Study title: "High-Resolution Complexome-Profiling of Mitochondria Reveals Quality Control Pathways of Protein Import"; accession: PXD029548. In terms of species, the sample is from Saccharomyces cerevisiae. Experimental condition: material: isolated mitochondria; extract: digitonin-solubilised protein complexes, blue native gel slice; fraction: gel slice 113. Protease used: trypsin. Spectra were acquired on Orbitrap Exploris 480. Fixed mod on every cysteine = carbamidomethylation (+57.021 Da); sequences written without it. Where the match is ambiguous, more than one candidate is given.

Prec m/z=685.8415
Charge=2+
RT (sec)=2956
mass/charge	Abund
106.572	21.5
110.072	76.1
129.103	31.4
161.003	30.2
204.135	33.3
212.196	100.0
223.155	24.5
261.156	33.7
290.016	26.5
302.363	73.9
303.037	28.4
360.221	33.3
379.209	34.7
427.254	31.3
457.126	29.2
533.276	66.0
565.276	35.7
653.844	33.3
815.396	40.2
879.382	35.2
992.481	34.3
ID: AGIHLEDQM(ox)VGGK, secure
Modified residues: oxidation on M9
Monoisotopic mass: 1369.6660 Da
Intensity explained: 45%
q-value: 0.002
Precursor neutral mass: 1369.668 Da
Cleavage: one end was not made by the enzyme
Order not shown by the fragments: A1-I3, E6-M9, G12-K13
What each peak is:
110.072 imm(H)
129.103 y_1-H2O
204.135 y_2
261.156 y_3
360.221 y_4
379.209 b_4
565.276 y_10^2
653.844 precursor-CH4SO^2
879.382 y_8
992.481 y_9